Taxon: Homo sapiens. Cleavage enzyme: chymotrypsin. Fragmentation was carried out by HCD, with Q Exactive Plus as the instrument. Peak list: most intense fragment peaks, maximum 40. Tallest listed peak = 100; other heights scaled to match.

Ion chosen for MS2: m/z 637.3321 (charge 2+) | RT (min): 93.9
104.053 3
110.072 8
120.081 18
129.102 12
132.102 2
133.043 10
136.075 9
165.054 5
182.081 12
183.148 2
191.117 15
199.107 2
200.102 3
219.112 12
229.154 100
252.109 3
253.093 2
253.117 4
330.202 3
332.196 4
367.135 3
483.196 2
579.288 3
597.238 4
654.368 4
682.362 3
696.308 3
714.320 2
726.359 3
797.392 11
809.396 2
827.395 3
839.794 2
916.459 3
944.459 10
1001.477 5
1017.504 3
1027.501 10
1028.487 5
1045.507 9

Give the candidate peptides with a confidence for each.
AFLVNHDFTPL
Match probability: 0.99

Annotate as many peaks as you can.
imm(H) 110.072; imm(F) 120.081; y1 132.102; a2 191.117; internal TP 199.107; b2 219.112; y2 229.154; internal NH 252.109; internal HD 253.093; y3 330.202; b3 332.196; internal NHD 367.135; a6 654.368; b6 682.362; b7 797.392; a8 916.459; b8 944.459; b9-H2O 1027.501; b9-NH3 1028.487; b9 1045.507

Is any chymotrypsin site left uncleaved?
After F2, L3 and F8; 3 in total.

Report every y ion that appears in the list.
y1, y2 and y3.